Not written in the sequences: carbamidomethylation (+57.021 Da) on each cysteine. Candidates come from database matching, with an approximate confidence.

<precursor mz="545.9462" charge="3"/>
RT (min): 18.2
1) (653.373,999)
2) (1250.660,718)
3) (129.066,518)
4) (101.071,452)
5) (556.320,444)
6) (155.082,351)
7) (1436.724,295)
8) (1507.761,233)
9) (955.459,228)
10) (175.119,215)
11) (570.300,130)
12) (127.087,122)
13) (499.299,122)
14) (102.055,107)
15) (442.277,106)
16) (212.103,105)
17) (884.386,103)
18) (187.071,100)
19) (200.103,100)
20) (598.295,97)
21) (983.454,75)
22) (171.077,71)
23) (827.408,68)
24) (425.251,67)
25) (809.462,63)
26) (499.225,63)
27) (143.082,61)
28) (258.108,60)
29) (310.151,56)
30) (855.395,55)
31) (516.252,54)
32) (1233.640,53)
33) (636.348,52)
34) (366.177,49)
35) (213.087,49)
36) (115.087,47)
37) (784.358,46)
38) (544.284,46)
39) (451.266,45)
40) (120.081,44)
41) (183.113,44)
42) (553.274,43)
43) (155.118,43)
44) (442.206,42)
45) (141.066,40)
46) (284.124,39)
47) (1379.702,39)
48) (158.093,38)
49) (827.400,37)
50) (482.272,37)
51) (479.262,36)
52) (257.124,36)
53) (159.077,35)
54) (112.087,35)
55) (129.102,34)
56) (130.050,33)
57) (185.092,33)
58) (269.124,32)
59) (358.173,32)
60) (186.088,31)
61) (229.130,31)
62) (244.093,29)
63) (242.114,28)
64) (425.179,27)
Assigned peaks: 175.119 [y1 +R], 442.277 [y4 +PGI], 499.299 [y5 +G], 556.320 [y6 +G], 653.373 [y7 +P], 809.462 [y9 +GV], 1250.660 [y13], 1379.702 [y14 +E], 1436.724 [y15 +G], 1507.761 [y16 +A], 129.066 [b2 +GA], 200.103 [b3 +A], 257.124 [b4 +G], 884.386 [b10], 983.454 [b11 +V], 158.093 [y1-NH3], 425.251 [y4-NH3], 482.272 [y5-NH3], 636.348 [y7-NH3], 1233.640 [y13-NH3], 101.071 [a2], 229.130 [a4], 955.459 [a11], 115.087 [int(AA-CO)], 127.087 [int(PG-CO)], 143.082 [int(AA)], 155.082 [int(PG)], 159.077 [int(GE-CO)], 171.077 [int(P(+15.99)G)], 187.071 [int(GE)], 212.103 [int(PGG)], 258.108 [int(AGE)], 269.124 [int(GGPG)], 366.177 [int(PGGPG)], 442.206 [int(P(+15.99)GRD)], 479.262 [int(PGGPGI)], 499.225 [int(P(+15.99)GRDG)], 598.295 [int(P(+15.99)GRDGV)], 102.055 [Imm-E], 112.087 [Imm-R-NH3]
Possible peptides:
* GAAGEP(+15.99)GRDGVPGGPGIR (0.70)

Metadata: The origin of the sample is Equus caballus. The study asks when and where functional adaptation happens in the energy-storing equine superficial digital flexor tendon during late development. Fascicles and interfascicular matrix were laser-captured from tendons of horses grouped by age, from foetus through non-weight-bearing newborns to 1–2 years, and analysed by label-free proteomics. The protease here was trypsin. For these measurements the instrument was Q Exactive.